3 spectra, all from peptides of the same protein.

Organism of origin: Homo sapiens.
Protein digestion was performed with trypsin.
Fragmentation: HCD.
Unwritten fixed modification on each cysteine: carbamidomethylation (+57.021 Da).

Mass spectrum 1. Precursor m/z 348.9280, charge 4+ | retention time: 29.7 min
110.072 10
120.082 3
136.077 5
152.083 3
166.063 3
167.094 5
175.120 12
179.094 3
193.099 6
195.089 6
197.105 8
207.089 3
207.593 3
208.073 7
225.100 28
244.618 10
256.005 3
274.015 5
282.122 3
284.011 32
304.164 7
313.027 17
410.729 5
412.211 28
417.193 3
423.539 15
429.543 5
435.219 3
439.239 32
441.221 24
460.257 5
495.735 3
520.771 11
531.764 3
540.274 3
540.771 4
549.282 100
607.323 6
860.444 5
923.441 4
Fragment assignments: 175.12 [y1 +R], 304.16 [y2 +E], 460.26 [y4 +GV], 607.32 [y5 +F], 410.73 [y7 2+ +GR], 439.24 [y8 2+ +G], 520.77 [y9 2+ +Y], 549.28 [y10 2+ +G], 412.21 [y11 3+ +H], 441.22 [y12 3+ +S], 495.74 [b10 2+], 860.44 [y8-NH3], 540.27 [y10-H2O 2+], 540.77 [y10-NH3 2+], 167.09 [HG-CO internal], 195.09 [HG internal], 197.11 [SH-CO internal], 207.09 [SH-H2O internal], 225.10 [SH internal], 282.12 [SHG internal], 110.07 [imm(H)], 120.08 [imm(F)], 136.08 [imm(Y)]
Best hit: ASHGYGGRFGVER - very strong

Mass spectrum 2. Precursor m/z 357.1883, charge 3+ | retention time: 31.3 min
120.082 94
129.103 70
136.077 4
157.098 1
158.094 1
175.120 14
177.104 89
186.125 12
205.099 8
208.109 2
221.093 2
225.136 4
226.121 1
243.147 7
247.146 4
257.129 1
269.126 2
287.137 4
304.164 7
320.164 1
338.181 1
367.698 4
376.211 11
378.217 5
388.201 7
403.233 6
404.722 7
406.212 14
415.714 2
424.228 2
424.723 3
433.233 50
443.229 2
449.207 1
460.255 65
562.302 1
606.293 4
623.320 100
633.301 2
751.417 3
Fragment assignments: 175.12 [y1 +R], 304.16 [y2 +E], 403.23 [y3 +V], 460.26 [y4 +G], 623.32 [y5 +Y], 751.42 [y6 +K], 376.21 [y6 2+], 404.72 [y7 2+ +G], 433.23 [y8 2+ +G], 338.18 [y9 3+ +F], 205.10 [b2 +GF], 158.09 [y1-NH3], 287.14 [y2-NH3], 443.23 [y4-NH3], 606.29 [y5-NH3], 367.70 [y6-NH3 2+], 424.23 [y8-H2O 2+], 424.72 [y8-NH3 2+], 177.10 [a2], 129.10 [GV-CO internal], 157.10 [GV internal], 186.13 [GK internal], 221.09 [YG internal], 243.15 [GGK internal], 320.16 [YGV internal], 406.21 [GGKY internal], 449.21 [YGVE internal], 120.08 [imm(F)], 136.08 [imm(Y)]
Best hit: GFGGKYGVER - very strong

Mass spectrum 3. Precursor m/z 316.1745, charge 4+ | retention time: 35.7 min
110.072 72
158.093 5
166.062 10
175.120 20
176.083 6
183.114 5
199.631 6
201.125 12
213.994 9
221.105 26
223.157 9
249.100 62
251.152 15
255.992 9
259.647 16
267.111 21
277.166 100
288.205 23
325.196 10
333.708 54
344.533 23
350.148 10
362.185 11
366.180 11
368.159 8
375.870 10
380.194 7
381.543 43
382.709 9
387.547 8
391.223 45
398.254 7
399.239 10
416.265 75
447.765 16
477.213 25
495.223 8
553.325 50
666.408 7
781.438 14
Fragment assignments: 175.12 [y1 +R], 288.21 [y2 +L], 416.27 [y3 +Q], 553.33 [y4 +H], 277.17 [y4 2+], 666.41 [y5 +I], 333.71 [y5 2+], 781.44 [y6 +N(deam)], 391.22 [y6 2+], 447.77 [y7 2+ +I], 344.53 [y8 3+ +H], 387.55 [y9 3+ +E], 368.16 [b3 +TEH], 158.09 [y1-NH3], 398.25 [y3-H2O], 399.24 [y3-NH3], 325.20 [y5-NH3 2+], 382.71 [y6-NH3 2+], 350.15 [b3-H2O], 223.16 [HI-CO internal], 249.10 [EH-H2O internal], 251.15 [HI internal], 267.11 [EH internal], 362.19 [EHI-H2O internal], 366.18 [HIN(deam) internal], 380.19 [EHI internal], 495.22 [EHIN(deam) internal], 110.07 [imm(H)]
Best hit: TEHIN(deam)IHQLR - very strong

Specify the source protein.
Hematopoietic lineage cell-specific protein (HCLS1, P14317).

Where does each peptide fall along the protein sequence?
TEHINIHQLR (49-58), ASHGYGGRFGVER (79-91), GFGGKYGVER (119-128).

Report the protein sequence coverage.
Residue count: 33 covered of 486 total (7%).